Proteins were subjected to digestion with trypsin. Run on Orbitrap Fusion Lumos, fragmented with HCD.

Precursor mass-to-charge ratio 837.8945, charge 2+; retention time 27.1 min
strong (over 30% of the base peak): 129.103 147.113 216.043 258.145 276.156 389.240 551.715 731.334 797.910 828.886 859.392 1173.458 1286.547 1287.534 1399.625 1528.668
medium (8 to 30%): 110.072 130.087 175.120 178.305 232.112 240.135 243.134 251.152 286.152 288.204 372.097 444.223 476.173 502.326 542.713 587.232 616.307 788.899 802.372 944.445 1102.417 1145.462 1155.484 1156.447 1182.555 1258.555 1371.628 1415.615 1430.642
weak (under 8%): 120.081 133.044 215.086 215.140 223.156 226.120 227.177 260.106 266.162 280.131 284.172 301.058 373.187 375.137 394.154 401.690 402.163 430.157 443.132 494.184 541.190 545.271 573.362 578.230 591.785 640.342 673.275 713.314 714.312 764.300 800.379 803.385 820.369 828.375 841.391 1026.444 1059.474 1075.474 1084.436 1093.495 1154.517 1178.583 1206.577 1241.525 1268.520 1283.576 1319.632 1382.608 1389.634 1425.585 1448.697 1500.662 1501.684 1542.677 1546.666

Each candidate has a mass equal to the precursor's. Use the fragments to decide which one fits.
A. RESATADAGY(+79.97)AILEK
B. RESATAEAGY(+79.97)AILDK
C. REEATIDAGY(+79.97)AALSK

A: RESATADAGY(+79.97)AILEK.

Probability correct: 0.99
Peak identities:
* 147.113 = y1
* 276.156 = y2
* 389.240 = y3
* 502.326 = y4
* 573.362 = y5
* 944.445 = y8
* 1059.474 = y9
* 1389.634 = y13
* 286.152 = b2
* 373.187 = b3
* 444.223 = b4
* 545.271 = b5
* 616.307 = b6
* 731.334 = b7
* 802.372 = b8
* 401.690 = b8^2+
* 859.392 = b9
* 1102.417 = b10
* 551.715 = b10^2+
* 1173.458 = b11
* 587.232 = b11^2+
* 1286.547 = b12
* 1399.625 = b13
* 1528.668 = b14
* 129.103 = y1-H2O
* 130.087 = y1-NH3
* 258.145 = y2-H2O
* 1371.628 = y13-H2O
* 1500.662 = y14-H2O
* 714.312 = b7-NH3
* 841.391 = b9-H2O
* 542.713 = b10-H2O^2+
* 578.230 = b11-H2O^2+
* 1382.608 = b13-NH3
* 1145.462 = a11
* 1258.555 = a12
* 788.899 = precursor-H3PO4^2+
* 828.886 = precursor-H2O^2+
* 215.140 = internal-LE-CO
* 227.177 = internal-IL
* 243.134 = internal-LE
* 301.058 = internal-GY(+79.97)
* 372.097 = internal-AGY(+79.97)
* 443.132 = internal-AGY(+79.97)A
* 216.043 = imm. Y(ph)